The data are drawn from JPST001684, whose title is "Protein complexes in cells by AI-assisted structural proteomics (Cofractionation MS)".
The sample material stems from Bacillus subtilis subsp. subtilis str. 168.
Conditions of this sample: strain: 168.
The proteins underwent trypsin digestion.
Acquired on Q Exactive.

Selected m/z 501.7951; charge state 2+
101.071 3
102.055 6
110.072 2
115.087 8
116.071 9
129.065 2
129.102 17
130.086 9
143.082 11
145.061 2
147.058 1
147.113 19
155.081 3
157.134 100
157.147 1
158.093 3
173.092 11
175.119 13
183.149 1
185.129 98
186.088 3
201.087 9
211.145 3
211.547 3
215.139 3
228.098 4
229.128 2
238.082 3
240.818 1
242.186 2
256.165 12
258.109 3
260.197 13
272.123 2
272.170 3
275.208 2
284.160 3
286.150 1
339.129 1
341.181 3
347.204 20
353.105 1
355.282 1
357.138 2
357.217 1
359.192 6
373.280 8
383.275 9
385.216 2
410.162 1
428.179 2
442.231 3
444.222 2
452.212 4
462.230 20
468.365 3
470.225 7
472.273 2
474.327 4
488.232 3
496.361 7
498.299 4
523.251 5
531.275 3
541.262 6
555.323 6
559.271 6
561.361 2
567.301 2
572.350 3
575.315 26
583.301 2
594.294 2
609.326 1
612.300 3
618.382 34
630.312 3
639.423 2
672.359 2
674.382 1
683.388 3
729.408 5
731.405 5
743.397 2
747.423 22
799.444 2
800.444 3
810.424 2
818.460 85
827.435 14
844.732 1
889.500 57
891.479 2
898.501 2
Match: IAAEGSTLIK
Conf.: confident
Chemical formula: C44H79N11O15; Theoretical neutral mass: 1001.5757 Da; Precursor error: -0.1 ppm; Bond coverage: 9 of 9; Organism: Bacillus subtilis; Neutral mass: 1001.576 Da; Stretches of unproven order: none
Ions assigned: a2 = 157.13, b2 = 185.13, y8 = 818.46, y9 = 889.50, y6 = 618.38, y7 = 747.42, y1 = 147.11, y1-H2O = 129.10, y2 = 260.20, b3 = 256.17, int(AE-CO) = 173.09, int(AA) = 143.08, int(AE) = 201.09, y1-NH3 = 130.09, y3 = 373.28, int(AA-CO) = 115.09, immonium E = 102.06, int(GSTL) = 359.19, y7-H2O = 729.41, y4 = 474.33, int(TL) = 215.14, b7-H2O = 612.30, int(AEG) = 258.11, y8-H2O = 800.44, b5 = 442.23, b7 = 630.31, y2-H2O = 242.19, b8 = 743.40, int(GS) = 145.06, int(AAE) = 272.12, y5 = 561.36